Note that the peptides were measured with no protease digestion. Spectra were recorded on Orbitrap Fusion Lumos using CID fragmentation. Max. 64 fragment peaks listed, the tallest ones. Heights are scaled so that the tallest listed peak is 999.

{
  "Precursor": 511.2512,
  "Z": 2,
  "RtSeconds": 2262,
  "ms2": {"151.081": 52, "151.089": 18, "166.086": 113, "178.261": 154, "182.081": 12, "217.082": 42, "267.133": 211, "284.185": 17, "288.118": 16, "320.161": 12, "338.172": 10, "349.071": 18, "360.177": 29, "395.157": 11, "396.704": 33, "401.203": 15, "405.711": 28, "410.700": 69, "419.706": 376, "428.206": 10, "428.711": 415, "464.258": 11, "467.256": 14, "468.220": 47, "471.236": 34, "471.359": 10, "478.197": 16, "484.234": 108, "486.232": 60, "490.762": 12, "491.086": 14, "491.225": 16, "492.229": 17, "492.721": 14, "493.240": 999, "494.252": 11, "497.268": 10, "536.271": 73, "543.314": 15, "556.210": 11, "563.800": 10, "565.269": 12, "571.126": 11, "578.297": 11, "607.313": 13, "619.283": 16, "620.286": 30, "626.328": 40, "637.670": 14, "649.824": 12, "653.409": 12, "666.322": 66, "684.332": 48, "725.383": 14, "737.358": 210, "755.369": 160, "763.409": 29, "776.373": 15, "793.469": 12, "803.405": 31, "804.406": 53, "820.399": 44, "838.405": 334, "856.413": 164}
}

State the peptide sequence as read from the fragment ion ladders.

The precursor m/z of 511.2512 at charge 2+ translates to a neutral mass of 1020.488 Da.

The y series goes from the C-terminus, and its starting value is water plus a proton (19.018):
y1 166.086: +147.068 = F
y2 267.133: +101.047 = T
y3 338.172: +71.039 = A
y5 536.271: +198.099 = possibly P + T (order not shown)
y6 607.313: +71.042 = A
y7 763.409: +156.096 = R
Last y ion to whole peptide (MH+): 258.09 = tentatively E + E

The b-ion series, read from the N-terminus, with a start of 1.007 (one proton):
b? 486.232: +485.225 = a stretch that the mass alone does not identify
b? 684.332: +198.100 = possibly P + T (order not shown)
b? 755.369: +71.037 = A
b? 856.413: +101.044 = T
From the end of the b ladder to the whole peptide (MH+, less water): 147.07 = F

Partial sequence: <258.09>RA<198.100>ATF.

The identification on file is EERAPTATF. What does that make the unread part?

258.09: EE, 258.085 by calculation
198.100: PT, 198.100 by calculation
Its calculated mass is 1020.488 Da, and the precursor gives 1020.488.

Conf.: 99%
Labelled peaks:
m/z 166.09: y1 +F
m/z 267.13: y2 +T
m/z 338.17: y3 +A
m/z 536.27: y5 +PT
m/z 607.31: y6 +A
m/z 763.41: y7 +R
m/z 486.23: b4
m/z 684.33: b6 +PT
m/z 755.37: b7 +A
m/z 856.41: b8 +T
m/z 428.71: b8(2+)
m/z 320.16: y3-H2O
m/z 468.22: b4-H2O
m/z 565.27: b5-H2O
m/z 666.32: b6-H2O
m/z 737.36: b7-H2O
m/z 838.41: b8-H2O
m/z 419.71: b8-H2O(2+)
Another precursor seems to contribute: SEAIQTSHF (2+), giving b2 217.08, b3 288.12, b4 401.20, y4 491.23, y5 619.28, y7 803.41